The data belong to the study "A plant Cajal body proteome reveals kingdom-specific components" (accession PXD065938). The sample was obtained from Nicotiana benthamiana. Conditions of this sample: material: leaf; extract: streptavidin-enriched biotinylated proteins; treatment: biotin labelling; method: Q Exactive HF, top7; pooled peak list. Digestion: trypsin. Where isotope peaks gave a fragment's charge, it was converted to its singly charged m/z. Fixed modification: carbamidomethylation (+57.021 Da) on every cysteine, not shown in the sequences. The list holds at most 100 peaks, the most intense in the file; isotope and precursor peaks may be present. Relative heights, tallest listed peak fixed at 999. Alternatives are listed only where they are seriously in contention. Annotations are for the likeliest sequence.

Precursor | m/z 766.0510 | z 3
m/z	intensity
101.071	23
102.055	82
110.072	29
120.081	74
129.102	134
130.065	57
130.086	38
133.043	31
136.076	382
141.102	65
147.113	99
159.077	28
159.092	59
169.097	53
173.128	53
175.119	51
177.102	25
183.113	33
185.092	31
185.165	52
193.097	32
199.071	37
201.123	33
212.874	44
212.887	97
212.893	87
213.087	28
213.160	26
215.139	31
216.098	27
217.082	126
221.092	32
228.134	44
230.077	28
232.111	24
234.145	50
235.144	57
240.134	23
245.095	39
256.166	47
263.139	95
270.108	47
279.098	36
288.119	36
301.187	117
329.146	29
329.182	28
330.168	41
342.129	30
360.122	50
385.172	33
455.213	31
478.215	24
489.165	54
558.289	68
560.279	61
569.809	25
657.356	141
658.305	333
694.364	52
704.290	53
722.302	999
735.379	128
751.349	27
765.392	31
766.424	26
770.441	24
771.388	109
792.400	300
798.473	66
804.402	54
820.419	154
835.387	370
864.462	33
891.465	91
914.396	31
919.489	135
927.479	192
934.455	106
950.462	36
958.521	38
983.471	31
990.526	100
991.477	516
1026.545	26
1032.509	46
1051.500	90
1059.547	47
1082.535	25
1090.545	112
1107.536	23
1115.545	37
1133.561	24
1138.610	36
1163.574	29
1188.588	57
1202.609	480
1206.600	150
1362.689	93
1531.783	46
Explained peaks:
m/z 147.11: y1
m/z 234.15: y2
m/z 478.22: y4
m/z 722.30: y6
m/z 835.39: y7
m/z 934.46: y8
m/z 991.48: y9
m/z 1090.55: y10
m/z 558.29: b5
m/z 657.36: b6
m/z 329.18: b6^2
m/z 820.42: b7
m/z 919.49: b8
m/z 990.53: b9
m/z 1206.60: b11
m/z 1362.69: b13
m/z 129.10: y1-H2O
m/z 130.09: y1-NH3
m/z 658.31: y6-CH4SO
m/z 704.29: y6-H2O
m/z 771.39: y7-CH4SO
m/z 927.48: y9-CH4SO
m/z 1026.55: y10-CH4SO
m/z 1059.55: b10-H2O
m/z 1188.59: b11-H2O
m/z 159.08: int AS
m/z 185.17: int VL-CO
m/z 199.07: int SE-H2O
m/z 213.16: int VL
m/z 217.08: int SE
m/z 230.08: int DN
m/z 235.14: int VY-CO
m/z 245.10: int PM[+15.9949]
m/z 256.17: int VGV
m/z 263.14: int VY
m/z 270.11: int ASE-H2O
m/z 288.12: int ASE
m/z 329.15: int DNV
m/z 360.12: int PM[+15.9949]D
m/z 489.17: int PM[+15.9949]DE
m/z 102.06: immonium E
m/z 136.08: immonium Y
Call: TKDNVVYVASEVGVLPM[+15.9949]DESK (0.99)
Mods: oxidation on M17; Chemical formula: C99H162N24O36S; Matched intensity: 62%; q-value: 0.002; Measured neutral mass: 2295.131 Da; Order not shown by the fragments: T1-V5, S10-E11, P16-M17, D18-E19